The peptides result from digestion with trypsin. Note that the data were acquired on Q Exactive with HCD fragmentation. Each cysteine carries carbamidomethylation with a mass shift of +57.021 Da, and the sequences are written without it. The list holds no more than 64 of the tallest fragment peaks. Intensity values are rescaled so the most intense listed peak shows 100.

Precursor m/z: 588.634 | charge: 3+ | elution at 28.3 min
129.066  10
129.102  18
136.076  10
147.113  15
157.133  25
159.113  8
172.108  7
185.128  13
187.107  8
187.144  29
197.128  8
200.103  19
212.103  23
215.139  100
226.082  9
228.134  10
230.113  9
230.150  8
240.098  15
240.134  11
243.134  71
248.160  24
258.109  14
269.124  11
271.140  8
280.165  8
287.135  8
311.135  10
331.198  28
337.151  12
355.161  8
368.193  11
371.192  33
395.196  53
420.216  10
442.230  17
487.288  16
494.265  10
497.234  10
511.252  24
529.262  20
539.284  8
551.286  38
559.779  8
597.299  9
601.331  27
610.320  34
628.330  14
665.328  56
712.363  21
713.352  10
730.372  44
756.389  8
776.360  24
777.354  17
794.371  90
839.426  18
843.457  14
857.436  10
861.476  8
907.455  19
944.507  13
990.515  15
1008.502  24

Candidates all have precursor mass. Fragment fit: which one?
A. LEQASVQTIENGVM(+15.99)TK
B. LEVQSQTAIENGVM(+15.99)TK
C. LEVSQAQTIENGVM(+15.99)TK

Answer: A
Matching b and y ions: 16 for A, 10 for B and 13 for C.

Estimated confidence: firm
Fragment assignments: 129.10: y1-H2O+, 147.11: y1+, 159.11: internal-SV-CO, 172.11: internal-QA-CO, 187.11: internal-SV, 200.10: internal-QA, 212.10: internal-QT-H2O, 215.14: a2+, 228.13: internal-VQ, 230.11: internal-QT, 230.15: y2-H2O+, 240.10: internal-EQ-H2O, 243.13: b2+, 248.16: y2+, 258.11: internal-EQ, 269.12: internal-QAS-H2O, 271.14: internal-NGV, 287.14: internal-QAS, 331.20: y3-CH4SO+, 371.19: b3+, 395.20: y3+, 442.23: b4+, 487.29: y5-CH4SO+, 494.27: y4+, 511.25: b5-H2O+, 529.26: b5+, 551.29: y5+, 559.78: y10-H2O++, 601.33: y6-CH4SO+, 610.32: b6-H2O+, 628.33: b6+, 665.33: y6+, 730.37: y7-CH4SO+, 756.39: b7+, 776.36: y7-H2O+, 794.37: y7+, 839.43: b8-H2O+, 843.46: y8-CH4SO+, 857.44: b8+, 907.46: y8+, 944.51: y9-CH4SO+, 1008.50: y9+